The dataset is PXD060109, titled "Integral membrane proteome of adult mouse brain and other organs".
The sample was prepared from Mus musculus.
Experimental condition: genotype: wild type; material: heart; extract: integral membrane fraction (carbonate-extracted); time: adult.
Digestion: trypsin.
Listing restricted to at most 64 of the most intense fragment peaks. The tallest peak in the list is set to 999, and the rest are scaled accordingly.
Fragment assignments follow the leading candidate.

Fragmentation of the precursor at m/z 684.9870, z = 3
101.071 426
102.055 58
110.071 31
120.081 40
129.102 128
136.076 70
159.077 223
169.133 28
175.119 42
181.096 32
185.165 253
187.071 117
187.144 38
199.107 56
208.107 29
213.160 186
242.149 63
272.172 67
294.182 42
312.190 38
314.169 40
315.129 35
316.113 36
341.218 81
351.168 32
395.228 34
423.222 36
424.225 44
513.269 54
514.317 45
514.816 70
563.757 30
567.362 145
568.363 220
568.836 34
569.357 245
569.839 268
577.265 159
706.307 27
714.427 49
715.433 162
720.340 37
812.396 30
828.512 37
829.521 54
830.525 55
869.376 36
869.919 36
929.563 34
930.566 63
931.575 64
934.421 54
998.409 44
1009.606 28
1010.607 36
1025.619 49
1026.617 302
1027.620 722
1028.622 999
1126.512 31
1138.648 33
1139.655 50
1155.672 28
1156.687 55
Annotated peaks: 351.168 = y3, 577.265 = y5, 706.307 = y6, 869.376 = y7, 998.409 = y8, 1126.512 = y9, 563.757 = y9 2+, 720.340 = y12 2+, 812.396 = y14 2+, 869.919 = y15 2+, 934.421 = y16 2+, 315.129 = b3, 129.102 = y1-H2O, 513.269 = y5-CH4SO, 102.055 = Imm-E, 136.076 = Imm-Y
Hits: {"NAES(+27.99)AIEALKEYEPEM(+15.99)GK": "40%"}
Measured neutral mass: 2051.939 Da